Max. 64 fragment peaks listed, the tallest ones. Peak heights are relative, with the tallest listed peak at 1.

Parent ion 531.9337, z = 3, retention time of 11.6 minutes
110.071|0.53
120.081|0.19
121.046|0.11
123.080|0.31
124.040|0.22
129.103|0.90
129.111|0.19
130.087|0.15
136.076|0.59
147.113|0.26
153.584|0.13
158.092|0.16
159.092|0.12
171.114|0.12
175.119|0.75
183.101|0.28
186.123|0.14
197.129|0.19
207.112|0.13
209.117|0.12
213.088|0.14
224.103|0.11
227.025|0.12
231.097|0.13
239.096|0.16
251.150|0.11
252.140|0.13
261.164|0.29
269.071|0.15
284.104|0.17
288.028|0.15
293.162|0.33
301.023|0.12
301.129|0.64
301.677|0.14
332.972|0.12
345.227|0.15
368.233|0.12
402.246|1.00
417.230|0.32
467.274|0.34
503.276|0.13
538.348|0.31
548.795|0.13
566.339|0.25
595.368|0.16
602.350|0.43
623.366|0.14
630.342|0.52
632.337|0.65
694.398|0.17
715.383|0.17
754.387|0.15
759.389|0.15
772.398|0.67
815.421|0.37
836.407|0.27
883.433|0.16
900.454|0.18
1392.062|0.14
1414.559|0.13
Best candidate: RLM[+15.9949]NVQGM[+15.9949]TEGGLR - near certain, 99%
Molecular formula: C63H112N22O22S2
Theoretical neutral mass: 1592.7763 Da
Matched intensity: 37%
Residues whose order the peaks leave open: R1-M3, N4-V5, Q6-G7, T9-E10, G12-L13
Fragment matches: 129.11: a1, 158.09: y1-NH3, 175.12: y1, 209.12: b3^2, 345.23: y3, 402.25: y4, 417.23: b3, 467.27: b4-CH4SO, 566.34: b5-CH4SO, 630.34: b5, 632.34: y6, 694.40: b6-CH4SO, 772.40: y8-CH4SO, 815.42: b7, 900.45: y9-CH4SO

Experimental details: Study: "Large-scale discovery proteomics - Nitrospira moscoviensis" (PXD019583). Source organism: Nitrospira moscoviensis. Recorded for this sample: strain: M-1; genome: NZ_CP011801.1; material: cells; medium: NOB mineral salts medium with nitrite; setting: membrane bioreactor, steady state; extract: membrane protein fraction (DDM solubilised). Digestion enzyme: trypsin. Acquisition instrument: Q Exactive.